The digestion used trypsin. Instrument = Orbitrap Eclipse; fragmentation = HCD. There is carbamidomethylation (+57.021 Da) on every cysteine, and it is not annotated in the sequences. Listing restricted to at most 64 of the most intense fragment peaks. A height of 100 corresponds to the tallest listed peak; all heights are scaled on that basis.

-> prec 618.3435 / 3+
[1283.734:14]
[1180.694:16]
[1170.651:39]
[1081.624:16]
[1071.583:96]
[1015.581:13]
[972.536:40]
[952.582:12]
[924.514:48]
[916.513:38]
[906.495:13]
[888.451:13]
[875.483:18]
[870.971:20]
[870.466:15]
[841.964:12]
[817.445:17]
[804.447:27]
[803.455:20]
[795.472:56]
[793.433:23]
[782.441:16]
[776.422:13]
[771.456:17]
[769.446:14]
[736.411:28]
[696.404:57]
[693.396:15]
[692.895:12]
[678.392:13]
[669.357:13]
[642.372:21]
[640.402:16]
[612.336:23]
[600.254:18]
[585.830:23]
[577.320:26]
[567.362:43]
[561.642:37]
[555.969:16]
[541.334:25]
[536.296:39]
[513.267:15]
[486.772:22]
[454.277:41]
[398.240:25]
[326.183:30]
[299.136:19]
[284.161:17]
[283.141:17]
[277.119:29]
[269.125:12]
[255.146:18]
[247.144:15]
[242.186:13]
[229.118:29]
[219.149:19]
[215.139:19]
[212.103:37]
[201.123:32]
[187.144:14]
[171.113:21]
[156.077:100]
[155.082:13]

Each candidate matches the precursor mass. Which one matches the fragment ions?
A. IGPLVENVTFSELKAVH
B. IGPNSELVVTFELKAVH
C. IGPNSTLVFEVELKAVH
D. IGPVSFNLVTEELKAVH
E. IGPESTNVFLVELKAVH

C fits best.

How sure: 99%
Identified fragments: {"155.082": "internal-GP", "156.077": "y1+", "171.113": "b2+", "187.144": "internal-TL-CO", "201.123": "internal-EV-CO", "212.103": "internal-PN", "215.139": "internal-TL", "219.149": "internal-VF-CO", "229.118": "internal-EV", "242.186": "internal-LK", "247.144": "internal-VF", "255.146": "y2+", "269.125": "internal-GPN", "277.119": "internal-FE", "299.136": "internal-PNS", "326.183": "y3+", "398.240": "y7++", "454.277": "y4+", "513.267": "internal-PNSTL", "536.296": "y9++", "561.642": "y15+++", "567.362": "y5+", "577.320": "y10-NH3++", "585.830": "y10++", "612.336": "p-H2O+++", "642.372": "y11++", "678.392": "y6-H2O+", "692.895": "y12++", "693.396": "y12++ M+1", "696.404": "y6+", "736.411": "y13++", "782.441": "b8+", "793.433": "y14++", "795.472": "y7+", "841.964": "y15++", "870.466": "y16++", "870.971": "y16++ M+1", "924.514": "y8+", "1071.583": "y9+", "1170.651": "y10+", "1283.734": "y11+"}